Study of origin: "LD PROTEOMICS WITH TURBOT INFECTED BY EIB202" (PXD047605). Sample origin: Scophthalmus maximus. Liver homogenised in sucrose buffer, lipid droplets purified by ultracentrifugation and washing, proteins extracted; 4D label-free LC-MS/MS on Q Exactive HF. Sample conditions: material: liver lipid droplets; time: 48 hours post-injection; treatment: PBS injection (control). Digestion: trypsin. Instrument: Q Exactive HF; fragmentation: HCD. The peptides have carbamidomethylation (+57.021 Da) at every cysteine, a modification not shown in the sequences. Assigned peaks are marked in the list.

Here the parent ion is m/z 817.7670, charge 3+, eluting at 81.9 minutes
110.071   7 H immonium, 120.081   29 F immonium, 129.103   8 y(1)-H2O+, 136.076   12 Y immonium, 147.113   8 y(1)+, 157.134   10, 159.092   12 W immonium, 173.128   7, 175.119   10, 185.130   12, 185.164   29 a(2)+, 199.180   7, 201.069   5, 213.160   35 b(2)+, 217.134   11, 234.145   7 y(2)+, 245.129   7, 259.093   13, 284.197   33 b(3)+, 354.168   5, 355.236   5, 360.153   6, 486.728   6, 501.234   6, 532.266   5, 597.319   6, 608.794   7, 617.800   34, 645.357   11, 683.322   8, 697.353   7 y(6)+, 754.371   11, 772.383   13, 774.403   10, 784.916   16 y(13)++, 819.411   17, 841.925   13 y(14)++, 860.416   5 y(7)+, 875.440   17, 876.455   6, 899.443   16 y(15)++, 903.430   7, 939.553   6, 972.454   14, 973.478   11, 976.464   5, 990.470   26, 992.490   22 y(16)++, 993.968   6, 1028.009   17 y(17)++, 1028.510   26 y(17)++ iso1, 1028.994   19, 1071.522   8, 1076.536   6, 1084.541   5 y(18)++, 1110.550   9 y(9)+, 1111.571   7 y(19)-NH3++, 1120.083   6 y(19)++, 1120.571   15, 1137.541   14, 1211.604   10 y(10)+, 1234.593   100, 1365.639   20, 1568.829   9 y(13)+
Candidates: {"VLALAWDNPFLTHLYSTFQSK": 0.90}
Calculated monoisotopic mass: 2450.2634 Da
Precursor mass error: +6.4 ppm
Matched intensity: 40%
Backbone bonds with an ion: 13 of 20
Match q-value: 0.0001
Precursor neutral mass: 2450.279 Da
Another precursor seems to contribute: EEIFGPVMSVMPFDTEEEVLR, 3+, precursor 818.72. Ions: y(1)+ = 175.12, b(2)+ = 259.09, y(5)+ = 645.36, y(6)+ = 774.40, b(8)+ = 903.43, y(8)+ = 990.47, y(9)+ = 1137.54, y(10)+ = 1234.59, y(11)+ = 1365.64